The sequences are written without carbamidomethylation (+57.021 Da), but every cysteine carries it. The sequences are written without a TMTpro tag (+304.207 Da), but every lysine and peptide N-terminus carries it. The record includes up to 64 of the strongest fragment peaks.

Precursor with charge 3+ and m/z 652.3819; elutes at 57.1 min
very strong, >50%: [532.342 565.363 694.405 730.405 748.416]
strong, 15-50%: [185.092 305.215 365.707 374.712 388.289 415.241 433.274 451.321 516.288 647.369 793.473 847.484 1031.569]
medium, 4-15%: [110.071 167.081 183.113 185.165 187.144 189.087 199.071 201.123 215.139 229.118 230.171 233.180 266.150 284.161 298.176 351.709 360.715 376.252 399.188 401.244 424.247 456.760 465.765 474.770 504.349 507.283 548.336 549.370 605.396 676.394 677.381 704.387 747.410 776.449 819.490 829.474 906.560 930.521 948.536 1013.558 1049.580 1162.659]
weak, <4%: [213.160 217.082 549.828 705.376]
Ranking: {"AGVN(deam)TVTTLVENK": "near certain, 99%"}
Molecular formula: C73[13C]14H149N17[15N]4O28; Calculated mass: 1954.1232 Da; Mass error: +0.3 ppm; Share of listed intensity explained: 71%; Protein: Large ribosomal subunit protein eL8 (RPL7A, P62424); Location: 138-150; Precursor neutral mass: 1954.124 Da
Peak assignments:
ion	m/z
y1	451.321
y2	565.363
y3	694.405
y4	793.473
y5	906.560
b1	376.252
b2	433.274
b3	532.342
b4	647.369
b5	748.416
b6	847.484
b7	948.536
b8	1049.580
b9	1162.659
y2-NH3	548.336
y3-H2O	676.394
y3-NH3	677.381
y4-NH3	776.449
b5-H2O	730.405
b6-H2O	829.474
b7-H2O	930.521
b8-H2O	1031.569
a3	504.349
a6	819.490
int(TV-H2O)	183.113
int(LV-CO)	185.165
int(TL-CO)	187.144
int(N(deam)T-CO)	189.087
int(N(deam)T-H2O)	199.071
int(TV)	201.123
int(LV)	213.160
int(TL)	215.139
int(N(deam)T)	217.082
int(VE)	229.118
tag ion	305.215

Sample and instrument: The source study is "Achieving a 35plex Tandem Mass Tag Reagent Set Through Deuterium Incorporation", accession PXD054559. Species sampled: Homo sapiens. Sample conditions: material: cells. Protease: trypsin. These are HCD spectra.